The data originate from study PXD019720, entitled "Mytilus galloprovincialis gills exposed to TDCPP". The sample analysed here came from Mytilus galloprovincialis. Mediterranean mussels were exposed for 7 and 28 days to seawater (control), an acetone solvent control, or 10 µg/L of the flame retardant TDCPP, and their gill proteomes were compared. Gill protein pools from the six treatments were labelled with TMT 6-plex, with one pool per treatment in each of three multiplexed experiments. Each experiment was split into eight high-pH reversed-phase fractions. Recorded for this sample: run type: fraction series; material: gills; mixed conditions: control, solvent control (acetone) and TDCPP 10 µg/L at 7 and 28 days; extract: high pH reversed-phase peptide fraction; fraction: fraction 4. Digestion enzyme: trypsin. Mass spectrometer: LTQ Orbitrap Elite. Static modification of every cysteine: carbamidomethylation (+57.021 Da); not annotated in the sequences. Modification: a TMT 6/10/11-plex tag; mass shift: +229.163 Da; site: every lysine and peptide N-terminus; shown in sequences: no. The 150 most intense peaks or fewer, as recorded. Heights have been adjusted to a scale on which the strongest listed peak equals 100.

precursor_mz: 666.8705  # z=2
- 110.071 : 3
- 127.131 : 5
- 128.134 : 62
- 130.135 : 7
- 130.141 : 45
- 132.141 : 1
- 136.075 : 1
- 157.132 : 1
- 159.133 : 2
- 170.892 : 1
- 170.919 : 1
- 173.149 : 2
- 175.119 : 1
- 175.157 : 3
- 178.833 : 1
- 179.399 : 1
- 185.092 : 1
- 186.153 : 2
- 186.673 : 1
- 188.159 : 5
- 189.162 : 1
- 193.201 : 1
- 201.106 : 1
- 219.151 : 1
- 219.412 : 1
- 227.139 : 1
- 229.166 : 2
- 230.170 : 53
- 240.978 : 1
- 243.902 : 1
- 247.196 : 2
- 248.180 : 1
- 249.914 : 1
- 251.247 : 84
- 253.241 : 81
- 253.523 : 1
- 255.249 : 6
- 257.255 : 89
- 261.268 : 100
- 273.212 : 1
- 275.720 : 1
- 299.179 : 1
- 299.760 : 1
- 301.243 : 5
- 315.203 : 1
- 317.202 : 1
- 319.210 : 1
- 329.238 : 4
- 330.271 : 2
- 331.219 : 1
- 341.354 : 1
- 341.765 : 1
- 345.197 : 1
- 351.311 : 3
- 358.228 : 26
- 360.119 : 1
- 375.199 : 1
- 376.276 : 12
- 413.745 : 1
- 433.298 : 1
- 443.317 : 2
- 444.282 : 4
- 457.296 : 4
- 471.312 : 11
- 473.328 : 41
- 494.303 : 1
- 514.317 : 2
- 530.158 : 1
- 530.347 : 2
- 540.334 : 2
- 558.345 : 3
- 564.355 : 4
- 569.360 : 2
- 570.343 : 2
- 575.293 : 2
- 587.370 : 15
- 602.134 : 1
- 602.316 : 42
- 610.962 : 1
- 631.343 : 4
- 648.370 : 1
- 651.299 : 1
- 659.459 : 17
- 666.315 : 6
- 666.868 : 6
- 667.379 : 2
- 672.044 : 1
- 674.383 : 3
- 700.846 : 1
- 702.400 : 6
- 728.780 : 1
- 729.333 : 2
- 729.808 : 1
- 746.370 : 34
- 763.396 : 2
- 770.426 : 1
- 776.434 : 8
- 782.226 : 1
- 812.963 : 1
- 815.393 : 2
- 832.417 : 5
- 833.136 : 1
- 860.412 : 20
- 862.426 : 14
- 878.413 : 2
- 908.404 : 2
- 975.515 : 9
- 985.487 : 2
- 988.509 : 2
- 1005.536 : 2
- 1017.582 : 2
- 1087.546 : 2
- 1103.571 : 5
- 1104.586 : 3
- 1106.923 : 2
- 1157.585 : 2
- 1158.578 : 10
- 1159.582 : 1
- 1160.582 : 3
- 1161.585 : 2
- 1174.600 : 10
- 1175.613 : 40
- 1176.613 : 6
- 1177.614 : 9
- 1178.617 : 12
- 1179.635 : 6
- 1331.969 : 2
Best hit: QICDNPK (prob. 0.99)
Modified residues: only the fixed ones
Calculated monoisotopic mass: 1331.7273 Da
Intensity explained: 36%
Bonds covered: 6 of 6
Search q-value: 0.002
Taxon: Mytilus galloprovincialis
Precursor neutral mass: 1331.726 Da
Assignments: 128.134: reporter ion; 230.170: intact tag; 130.141: reporter ion; 473.328: y2; 746.370: b4; 358.228: b1; 860.412: b5; 587.370: y3; 862.426: y5; 376.276: y1; 471.312: b2; 975.515: y6; 130.135: reporter ion; 702.400: y4; 666.868: precursor++; 127.131: reporter ion; 832.417: a5; 631.343: b3; 443.317: a2; 570.343: y3-NH3; 569.360: y3-H2O